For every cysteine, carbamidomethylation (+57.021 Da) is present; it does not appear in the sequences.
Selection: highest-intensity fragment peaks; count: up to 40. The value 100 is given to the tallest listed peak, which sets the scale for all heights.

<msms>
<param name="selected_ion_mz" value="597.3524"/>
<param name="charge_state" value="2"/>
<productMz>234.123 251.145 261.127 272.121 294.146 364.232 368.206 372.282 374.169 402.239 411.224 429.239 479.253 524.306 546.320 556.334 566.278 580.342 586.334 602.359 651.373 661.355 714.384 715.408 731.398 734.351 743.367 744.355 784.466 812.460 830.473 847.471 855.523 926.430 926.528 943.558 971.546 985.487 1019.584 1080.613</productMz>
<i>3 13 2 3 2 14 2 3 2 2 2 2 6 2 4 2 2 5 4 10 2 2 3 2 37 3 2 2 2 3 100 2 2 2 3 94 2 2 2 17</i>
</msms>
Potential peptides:
* LHLVESLLNR	high, 99%
Modifications: none
Formula: C53H92N16O15
Calculated mass: 1192.6928 Da
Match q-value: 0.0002
Protein: Proteasome adapter and scaffold protein ECM29 (Ecpas, Q6PDI5)
Precursor neutral mass: 1192.690 Da
Order not fixed by the main ion series: S6-L7, L8-N9
Assigned peaks:
| m/z | ion |
|---|---|
| 364.23 | b3 |
| 402.24 | y3 |
| 602.36 | y5 |
| 661.36 | b6-H2O |
| 714.38 | y6-NH3 |
| 731.40 | y6 |
| 812.46 | y7-H2O |
| 830.47 | y7 |
| 926.53 | y8-NH3 |
| 943.56 | y8 |
| 1019.58 | b9 |
| 1080.61 | y9 |

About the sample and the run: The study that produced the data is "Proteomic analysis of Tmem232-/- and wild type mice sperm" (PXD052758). Sampled organism(s): Mus musculus. Recorded for this sample: material: sperm from caudal epididymis; time: 8 weeks old; multiplexed genotypes: Tmem232 knockout and wild type. Digestion of the proteins employed trypsin. The instrument used was timsTOF Pro. These are deconvoluted peaks, so an ion of higher charge, the precursor included, can appear at its 1+ m/z.